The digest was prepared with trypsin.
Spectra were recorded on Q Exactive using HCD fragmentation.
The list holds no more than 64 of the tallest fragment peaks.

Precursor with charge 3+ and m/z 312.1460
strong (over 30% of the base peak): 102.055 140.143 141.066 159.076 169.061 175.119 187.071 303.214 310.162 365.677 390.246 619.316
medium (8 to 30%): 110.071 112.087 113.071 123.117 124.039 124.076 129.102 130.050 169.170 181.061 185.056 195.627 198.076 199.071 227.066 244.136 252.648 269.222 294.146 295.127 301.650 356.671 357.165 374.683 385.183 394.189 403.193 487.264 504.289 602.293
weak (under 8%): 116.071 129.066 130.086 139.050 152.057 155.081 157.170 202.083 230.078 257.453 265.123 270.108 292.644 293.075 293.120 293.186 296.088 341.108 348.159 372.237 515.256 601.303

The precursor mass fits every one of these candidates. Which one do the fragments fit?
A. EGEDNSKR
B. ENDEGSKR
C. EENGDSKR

Answer: A

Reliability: 99%
Annotated peaks: 102.055 = a1+ | 112.087 = imm(R-NH3) | 159.076 = a2+ | 169.061 = b2-H2O+ | 175.119 = y1+ | 187.071 = b2+ | 195.627 = y3++ | 202.083 = internal NS | 230.078 = internal DN | 244.136 = y4-NH3++ | 252.648 = y4++ | 301.650 = y5-NH3++ | 303.214 = y2+ | 310.162 = y5++ | 365.677 = y6-H2O++ | 372.237 = y3-H2O+ | 374.683 = y6++ | 390.246 = y3+ | 394.189 = y7-H2O++ | 403.193 = y7++ | 487.264 = y4-NH3+ | 504.289 = y4+ | 601.303 = y5-H2O+ | 602.293 = y5-NH3+ | 619.316 = y5+